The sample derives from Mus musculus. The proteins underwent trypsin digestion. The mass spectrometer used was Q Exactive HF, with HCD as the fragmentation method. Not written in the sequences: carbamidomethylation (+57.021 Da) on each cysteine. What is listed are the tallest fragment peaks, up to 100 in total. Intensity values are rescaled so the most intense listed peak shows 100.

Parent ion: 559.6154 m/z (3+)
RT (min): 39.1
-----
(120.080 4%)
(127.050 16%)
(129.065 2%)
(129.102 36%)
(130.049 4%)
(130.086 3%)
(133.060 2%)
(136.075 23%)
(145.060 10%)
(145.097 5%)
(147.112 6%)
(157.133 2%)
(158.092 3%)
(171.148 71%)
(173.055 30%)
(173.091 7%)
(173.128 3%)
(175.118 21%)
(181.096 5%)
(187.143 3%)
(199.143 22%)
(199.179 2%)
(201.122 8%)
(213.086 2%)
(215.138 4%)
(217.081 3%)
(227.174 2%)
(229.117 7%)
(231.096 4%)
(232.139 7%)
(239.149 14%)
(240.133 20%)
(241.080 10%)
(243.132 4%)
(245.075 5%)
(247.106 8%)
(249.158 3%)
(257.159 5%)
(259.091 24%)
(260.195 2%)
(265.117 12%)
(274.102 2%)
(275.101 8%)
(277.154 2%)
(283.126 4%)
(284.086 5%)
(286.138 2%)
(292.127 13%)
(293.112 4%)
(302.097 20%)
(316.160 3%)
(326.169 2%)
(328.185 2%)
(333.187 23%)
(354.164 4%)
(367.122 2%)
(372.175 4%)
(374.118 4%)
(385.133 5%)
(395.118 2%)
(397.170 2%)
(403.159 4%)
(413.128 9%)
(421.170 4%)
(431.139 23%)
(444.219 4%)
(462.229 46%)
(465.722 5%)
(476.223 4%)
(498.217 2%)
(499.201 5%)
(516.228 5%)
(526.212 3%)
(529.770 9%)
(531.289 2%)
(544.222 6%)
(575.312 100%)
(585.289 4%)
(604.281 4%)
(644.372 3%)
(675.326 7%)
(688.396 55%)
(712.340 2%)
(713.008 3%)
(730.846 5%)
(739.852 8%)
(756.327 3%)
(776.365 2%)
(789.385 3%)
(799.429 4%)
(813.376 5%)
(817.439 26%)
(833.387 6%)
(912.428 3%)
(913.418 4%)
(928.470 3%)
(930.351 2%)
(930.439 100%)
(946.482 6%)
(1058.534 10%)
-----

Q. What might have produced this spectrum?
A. VVEYQKPGTAQWDR (prob. 0.99)

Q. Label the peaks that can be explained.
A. y1 at 175.118; y3 at 476.223; y4 at 604.281; y6 at 776.365; y7 at 833.387; y8 at 930.439; y8++ at 465.722; y9 at 1058.534; y9++ at 529.770; y12++ at 739.852; y13++ at 789.385; b2 at 199.143; b3 at 328.185; y1-NH3 at 158.092; y8-H2O at 912.428; y8-NH3 at 913.418; y10-NH3++ at 585.289; y12-H2O++ at 730.846; a2 at 171.148; int. EYQ-H2O at 403.159; int. EYQ at 421.170; immonium Y at 136.075

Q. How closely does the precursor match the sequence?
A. -4.4 ppm, based on a calculated m/z of 559.6179.